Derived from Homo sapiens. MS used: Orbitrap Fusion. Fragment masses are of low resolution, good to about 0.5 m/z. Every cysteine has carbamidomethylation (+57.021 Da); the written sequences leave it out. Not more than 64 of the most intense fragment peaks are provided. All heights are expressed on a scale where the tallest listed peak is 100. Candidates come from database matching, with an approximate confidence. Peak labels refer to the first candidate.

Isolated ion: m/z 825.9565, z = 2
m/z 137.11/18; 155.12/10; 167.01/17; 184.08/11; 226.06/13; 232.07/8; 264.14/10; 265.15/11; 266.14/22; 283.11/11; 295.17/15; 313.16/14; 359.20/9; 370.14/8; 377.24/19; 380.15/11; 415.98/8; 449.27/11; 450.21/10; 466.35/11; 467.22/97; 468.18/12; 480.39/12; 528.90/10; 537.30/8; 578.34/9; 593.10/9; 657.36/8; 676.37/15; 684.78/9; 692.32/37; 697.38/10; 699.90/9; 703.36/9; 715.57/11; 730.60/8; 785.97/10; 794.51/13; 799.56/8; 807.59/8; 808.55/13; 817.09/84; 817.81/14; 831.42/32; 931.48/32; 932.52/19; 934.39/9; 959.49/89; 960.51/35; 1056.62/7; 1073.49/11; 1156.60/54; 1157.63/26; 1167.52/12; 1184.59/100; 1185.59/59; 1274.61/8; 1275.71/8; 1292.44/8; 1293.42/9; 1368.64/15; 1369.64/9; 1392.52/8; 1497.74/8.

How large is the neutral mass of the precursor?
Subtract 1.00728 from the m/z and multiply the result by 2: 1649.898 Da.

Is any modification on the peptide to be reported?
Yes. To report: a heavy SILAC label on R1 and a heavy SILAC label on K14.

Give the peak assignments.
| m/z | ion |
|---|---|
| 1184.59 | b10 |
| 467.22 | y4 |
| 959.49 | b8 |
| 817.09 | precursor-H2O^2 |
| 1185.59 | b10 iso1 |
| 1156.60 | a10 |
| 692.32 | y6 |
| 960.51 | b8 iso1 |
| 831.42 | b7 |
| 931.48 | a8 or y8-NH3 |
| 266.14 | y2-NH3 |
| 377.24 | b3 |
| 137.11 | y1-H2O |
| 1368.64 | b12 |
| 1167.52 | b10-NH3 |
| 480.39 | b8^2 |
| 468.18 | y4 iso1 |
| 449.27 | y4-H2O |
| 283.11 | y2 |
| 265.15 | y2-H2O |
| 155.12 | y1 |
| 264.14 | b2 |
| 528.90 | b9^2 |
| 703.36 | b6 |
| 578.34 | y5-NH3 |
| 359.20 | b3-H2O |
| 684.78 | b12^2 |
| 370.14 | y3 |
| 1274.61 | y11 |
| 1056.62 | b9 |

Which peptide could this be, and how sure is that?
  R(+10)PLPTQQQPQPSQK(+8) (99%)

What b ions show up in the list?
b2, b3, b6, b7, b8, b9, b10 and b12.